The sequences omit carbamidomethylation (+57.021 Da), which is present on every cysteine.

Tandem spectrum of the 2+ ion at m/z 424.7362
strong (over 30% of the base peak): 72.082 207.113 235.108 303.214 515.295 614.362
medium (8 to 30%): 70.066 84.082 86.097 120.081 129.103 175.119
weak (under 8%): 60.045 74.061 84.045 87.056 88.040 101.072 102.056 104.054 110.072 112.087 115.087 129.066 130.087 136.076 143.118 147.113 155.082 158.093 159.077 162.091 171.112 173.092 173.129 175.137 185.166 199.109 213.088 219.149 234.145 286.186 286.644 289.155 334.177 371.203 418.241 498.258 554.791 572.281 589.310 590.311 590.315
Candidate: SFVPDKR
Estimated probability: 0.95
Calculated mass: 847.4552 Da
Explained intensity: 82%
Bonds covered: 5 of 6
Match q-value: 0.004
Neutral mass: 847.458 Da
Peptide ends: one end was not made by the enzyme
Order not shown by the fragments: S1-F2
Peak annotations:
y1: 175.119
y2: 303.214
y3: 418.241
y4: 515.295
y5: 614.362
b2: 235.108
b3: 334.177
y1-17: 158.093
y2-17: 286.186
a1: 60.045
a2: 207.113
int PD: 213.088
imm. P: 70.066
imm. V: 72.082
imm. K-17: 84.082
imm. D: 88.040
imm. R-17: 112.087
imm. F: 120.081

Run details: Source organism: Sordaria macrospora. Cleaved with trypsin. Which instrument? Q Exactive HF. These are deconvoluted peaks, so an ion of higher charge, the precursor included, can appear at its 1+ m/z.